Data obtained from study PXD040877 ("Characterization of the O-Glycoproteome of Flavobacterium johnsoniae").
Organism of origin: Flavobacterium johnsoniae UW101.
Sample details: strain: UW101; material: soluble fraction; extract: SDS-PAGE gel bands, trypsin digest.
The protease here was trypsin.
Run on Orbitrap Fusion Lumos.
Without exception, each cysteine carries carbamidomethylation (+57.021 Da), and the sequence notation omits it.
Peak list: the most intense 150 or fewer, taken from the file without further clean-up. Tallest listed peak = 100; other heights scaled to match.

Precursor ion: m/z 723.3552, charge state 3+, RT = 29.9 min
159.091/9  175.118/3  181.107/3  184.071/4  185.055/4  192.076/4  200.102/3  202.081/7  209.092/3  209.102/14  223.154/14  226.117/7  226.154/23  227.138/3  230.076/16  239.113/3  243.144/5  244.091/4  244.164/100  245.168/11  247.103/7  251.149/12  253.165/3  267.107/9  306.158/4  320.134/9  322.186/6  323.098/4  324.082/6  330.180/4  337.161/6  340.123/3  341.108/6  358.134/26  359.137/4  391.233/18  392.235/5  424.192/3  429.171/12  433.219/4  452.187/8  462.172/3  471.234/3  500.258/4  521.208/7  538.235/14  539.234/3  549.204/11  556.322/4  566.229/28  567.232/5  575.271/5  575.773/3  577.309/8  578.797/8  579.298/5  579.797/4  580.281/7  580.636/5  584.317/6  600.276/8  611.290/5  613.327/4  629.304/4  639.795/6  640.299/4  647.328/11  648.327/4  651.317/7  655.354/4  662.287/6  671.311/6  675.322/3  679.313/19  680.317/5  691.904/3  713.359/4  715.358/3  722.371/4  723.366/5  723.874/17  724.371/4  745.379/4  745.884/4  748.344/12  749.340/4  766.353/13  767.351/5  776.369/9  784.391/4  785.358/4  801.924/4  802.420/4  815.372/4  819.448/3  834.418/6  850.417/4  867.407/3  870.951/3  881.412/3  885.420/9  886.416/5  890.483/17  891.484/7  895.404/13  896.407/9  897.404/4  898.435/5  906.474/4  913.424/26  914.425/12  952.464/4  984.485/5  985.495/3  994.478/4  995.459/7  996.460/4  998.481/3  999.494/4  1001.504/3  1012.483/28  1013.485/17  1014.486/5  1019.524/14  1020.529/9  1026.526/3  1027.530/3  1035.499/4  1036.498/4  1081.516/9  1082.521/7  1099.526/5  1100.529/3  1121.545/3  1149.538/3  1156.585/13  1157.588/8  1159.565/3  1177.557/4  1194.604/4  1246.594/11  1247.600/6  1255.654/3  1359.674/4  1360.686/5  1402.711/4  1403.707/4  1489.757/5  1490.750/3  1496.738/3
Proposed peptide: NDQAHISFVHEANKWFPK
Match confidence: very strong
Close rivals: n/a
Modified residues: none
Monoisotopic mass: 2167.0599 Da
Precursor error: -7.4 ppm
Share of listed intensity explained: 64%
Cleavages seen: 14 of 17
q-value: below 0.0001
Taxon: Flavobacterium johnsoniae
Observed mass: 2167.044 Da
What each peak is:
immonium W 159.091
int AH-CO 181.107
int QA 200.102
a2 202.081
int AH 209.102
int HI-CO 223.154
y2-H2O 226.154
y2-NH3 227.138
b2 230.076
int HE-CO 239.113
int NK 243.144
int DQ 244.091
y2 244.164
y2 isotope 245.168
int HI 251.149
int HE 267.107
int AHI 322.186
int QAH 337.161
b3-H2O 340.123
b3-NH3 341.108
b3 358.134
b3 isotope 359.137
y3 391.233
y3 isotope 392.235
b4 429.171
int DQAH 452.187
int SFVH 471.234
int ANKW 500.258
a5 538.235
a5 isotope 539.234
b5-NH3 549.204
b5 566.229
b5 isotope 567.232
b10^2+ 575.271
b10^2+ isotope 575.773
y4 577.309
y9^2+ 578.797
y9^2+ isotope 579.298
y9^2+ 2nd isotope 579.797
b11^2+ 639.795
b11^2+ isotope 640.299
a6 651.317
b6-NH3 662.287
b6 679.313
b6 isotope 680.317
y12^2+ 745.379
y12^2+ isotope 745.884
b7 766.353
b7 isotope 767.351
y13^2+ 801.924
y6-NH3 802.420
y6 819.448
y7 890.483
y7 isotope 891.484
b8-H2O 895.404
b8-H2O isotope 896.407
b8-H2O 2nd isotope 897.404
a9 984.485
a9 isotope 985.495
b9-H2O 994.478
b9-NH3 995.459
b9-NH3 isotope 996.460
y8-H2O 1001.504
b9 1012.483
b9 isotope 1013.485
b9 2nd isotope 1014.486
y8 1019.524
y8 isotope 1020.529
a10 1121.545
b10 1149.538
y9 1156.585
y9 isotope 1157.588
y10 1255.654
y11 1402.711
y11 isotope 1403.707
y12 1489.757
y12 isotope 1490.750